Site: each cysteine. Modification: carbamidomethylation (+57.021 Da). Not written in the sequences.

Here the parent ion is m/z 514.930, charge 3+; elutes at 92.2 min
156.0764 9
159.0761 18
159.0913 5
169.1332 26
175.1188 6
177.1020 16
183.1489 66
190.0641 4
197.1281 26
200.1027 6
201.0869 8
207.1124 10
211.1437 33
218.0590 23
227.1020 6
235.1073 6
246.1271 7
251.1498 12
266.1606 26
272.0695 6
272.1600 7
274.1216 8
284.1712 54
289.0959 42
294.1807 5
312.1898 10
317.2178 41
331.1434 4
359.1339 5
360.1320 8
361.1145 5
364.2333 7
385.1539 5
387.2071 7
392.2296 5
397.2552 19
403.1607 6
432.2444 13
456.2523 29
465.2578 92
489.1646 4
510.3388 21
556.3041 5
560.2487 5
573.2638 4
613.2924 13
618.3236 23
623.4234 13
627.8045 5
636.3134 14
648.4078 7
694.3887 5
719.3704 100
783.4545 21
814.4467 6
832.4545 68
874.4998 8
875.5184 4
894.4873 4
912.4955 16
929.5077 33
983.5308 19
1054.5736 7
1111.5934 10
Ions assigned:
- y2 +HK, 284.1712
- y3 +I, 397.2552
- y4 +L, 510.3388
- y5 +L, 623.4234
- y6 +C, 783.4545
- y6²⁺, 392.2296
- y7 +E, 912.4955
- y8 +A, 983.5308
- y9 +A, 1054.5736
- y10 +G, 1111.5934
- y10²⁺, 556.3041
- y11²⁺ +C, 636.3134
- b2 +TG, 159.0761
- b3 +I, 272.1600
- b6 +CGA, 560.2487
- y2-H2O, 266.1606
- y7-H2O, 894.4873
- y11-NH3²⁺, 627.8045
- int. GAA, 200.1027
- int. CGA, 289.0959
- int. GIC, 331.1434
- int. CGAA, 360.1320
- int. AEC, 361.1145
- int. LIH, 364.2333
- int. ECL-H2O, 385.1539
- int. CLL, 387.2071
- int. ECL, 403.1607
Candidate peptides:
1. TGICGAAECLLIHK | very strong
PTMs: only the fixed ones
Molecular formula: C65H111N19O20S2
Calculated mass: 1541.7694 Da
Neutral mass: 1541.768 Da
Probable co-eluting peptide: VPLTWDGLK (2+, m/z 514.79): b2 197.1281, y3 317.2178, y4 432.2444, y5 618.3236, y6 719.3704, y7 832.4545, y8 929.5077

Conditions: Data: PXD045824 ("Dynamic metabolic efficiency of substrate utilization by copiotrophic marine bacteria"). The study's record names Alteromonas macleodii and Ruegeria pomeroyi DSS-3. Experimental condition: strain: DSS-3; material: cells; medium: acetate. Protease: trypsin. Instrument of acquisition: Orbitrap Fusion.